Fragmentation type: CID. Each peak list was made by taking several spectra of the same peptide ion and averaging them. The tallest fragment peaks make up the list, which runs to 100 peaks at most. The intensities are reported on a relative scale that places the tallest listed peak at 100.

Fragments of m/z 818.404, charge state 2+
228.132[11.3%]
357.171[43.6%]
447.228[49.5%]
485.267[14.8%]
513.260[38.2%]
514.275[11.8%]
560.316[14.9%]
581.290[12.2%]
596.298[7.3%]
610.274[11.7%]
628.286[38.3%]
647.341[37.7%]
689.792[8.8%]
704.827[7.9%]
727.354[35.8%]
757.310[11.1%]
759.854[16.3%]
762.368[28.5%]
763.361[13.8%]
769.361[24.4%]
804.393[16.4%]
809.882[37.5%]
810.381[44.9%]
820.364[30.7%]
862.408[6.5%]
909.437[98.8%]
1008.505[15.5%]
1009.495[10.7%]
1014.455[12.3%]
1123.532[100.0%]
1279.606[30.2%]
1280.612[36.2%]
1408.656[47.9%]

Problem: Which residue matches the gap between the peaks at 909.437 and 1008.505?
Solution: Peak-to-peak difference 99.068; matches valine (V), residue mass 99.068.

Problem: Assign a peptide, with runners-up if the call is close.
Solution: VQEGVDVFDSIWNK
Probability correct: 99%

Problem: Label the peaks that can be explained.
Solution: y3+ 447.228, y4+ 560.316, y5+ 647.341, y6+ 762.368, y7+ 909.437, y8+ 1008.505, y9+ 1123.532, y11+ 1279.606, y12+ 1408.656, y12++ 704.827, b2+ 228.132, b3+ 357.171, b5+ 513.260, b6+ 628.286, b7+ 727.354, y13-H2O++ 759.854, b6-H2O+ 610.274, a5+ 485.267, precursor-NH3++ 809.882, y6+ 13C 763.361, precursor-NH3++ 13C 810.381, y8+ 13C 1009.495, y11+ 13C 1280.612

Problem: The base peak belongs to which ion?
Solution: Peak at m/z 1123.532, assigned y9+: the last 9 residues (DVFDSIWNK), charge 1+.